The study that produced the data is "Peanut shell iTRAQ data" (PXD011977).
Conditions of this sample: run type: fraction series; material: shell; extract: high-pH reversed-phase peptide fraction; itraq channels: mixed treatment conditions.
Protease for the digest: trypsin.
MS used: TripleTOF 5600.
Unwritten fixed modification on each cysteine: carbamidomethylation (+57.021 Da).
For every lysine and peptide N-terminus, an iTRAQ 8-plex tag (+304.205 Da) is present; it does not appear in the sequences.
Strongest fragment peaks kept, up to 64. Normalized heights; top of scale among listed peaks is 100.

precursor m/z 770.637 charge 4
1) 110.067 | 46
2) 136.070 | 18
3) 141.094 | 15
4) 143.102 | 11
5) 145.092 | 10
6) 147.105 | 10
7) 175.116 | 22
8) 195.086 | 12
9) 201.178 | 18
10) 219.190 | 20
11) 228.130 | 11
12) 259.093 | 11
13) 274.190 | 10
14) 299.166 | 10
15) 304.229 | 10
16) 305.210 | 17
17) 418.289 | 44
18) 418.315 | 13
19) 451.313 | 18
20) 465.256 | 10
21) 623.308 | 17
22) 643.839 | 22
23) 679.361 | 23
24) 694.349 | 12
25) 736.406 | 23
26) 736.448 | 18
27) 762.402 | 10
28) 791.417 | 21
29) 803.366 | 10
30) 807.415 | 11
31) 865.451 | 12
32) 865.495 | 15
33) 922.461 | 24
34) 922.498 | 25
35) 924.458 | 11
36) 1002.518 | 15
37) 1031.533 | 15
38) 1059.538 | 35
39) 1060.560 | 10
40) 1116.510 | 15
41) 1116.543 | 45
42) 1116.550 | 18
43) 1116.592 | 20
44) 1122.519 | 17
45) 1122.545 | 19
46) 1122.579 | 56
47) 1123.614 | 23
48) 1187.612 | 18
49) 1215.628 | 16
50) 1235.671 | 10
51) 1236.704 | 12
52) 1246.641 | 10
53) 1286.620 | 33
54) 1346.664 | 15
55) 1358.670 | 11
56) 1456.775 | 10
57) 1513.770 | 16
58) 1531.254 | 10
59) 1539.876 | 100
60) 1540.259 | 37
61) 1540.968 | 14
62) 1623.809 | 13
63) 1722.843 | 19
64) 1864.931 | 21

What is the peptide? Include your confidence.
CGTALDHGVAAVGYGTEGGHEYWIVR (secure)

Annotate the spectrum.
1116.543 is b8, 1540.259 is prec++, 1059.538 is b7, 922.461 is b6, 736.406 is y5, 175.116 is y1, 643.839 is b10++, 1864.931 is y17, 1722.843 is y15, 1116.550 is y9, 1187.612 is a9, 623.308 is b3, 1513.770 is b13, 1215.628 is b9, 1002.518 is y7, 1031.533 is a7, 1346.664 is y11, 865.451 is y6, 694.349 is b4, 274.190 is y2, 1456.775 is b12, 803.366 is y14-H2O++

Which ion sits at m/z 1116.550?
At m/z 1116.550: y9, corresponding to the last 9 residues (GGHEYWIVR), charge 1+.

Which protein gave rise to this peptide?
Cysteine proteinase (Ahy_A06g030910, A0A445CXS3), residues 293 to 318.

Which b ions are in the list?
b3, b4, b6, b7, b8, b9, b10, b12 and b13.